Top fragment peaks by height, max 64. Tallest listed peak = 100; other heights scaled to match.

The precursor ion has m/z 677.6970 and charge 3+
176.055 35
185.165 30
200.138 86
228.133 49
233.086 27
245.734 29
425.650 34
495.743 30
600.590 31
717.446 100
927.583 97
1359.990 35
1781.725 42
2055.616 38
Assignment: NLGLDNFENSPLGLIVTSK - low
Precursor neutral mass: 2030.069 Da
Labelled peaks:
717.446,y7
927.583,y9
228.133,b2
200.138,a2

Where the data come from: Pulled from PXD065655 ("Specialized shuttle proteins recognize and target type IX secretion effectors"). Species sampled: Flavobacterium johnsoniae. Sample conditions: strain: CJ1827 (streptomycin-resistant derivative of ATCC 17061); material: cell lysate; medium: Casitone Yeast Extract (CYE); extract: anti-GFP co-immunoprecipitation after DSSO cross-linking. Protein digestion was performed with trypsin. Instrument of acquisition: Q Exactive Plus. Fragment peaks have been charge-reduced to 1+ wherever their charge could be determined.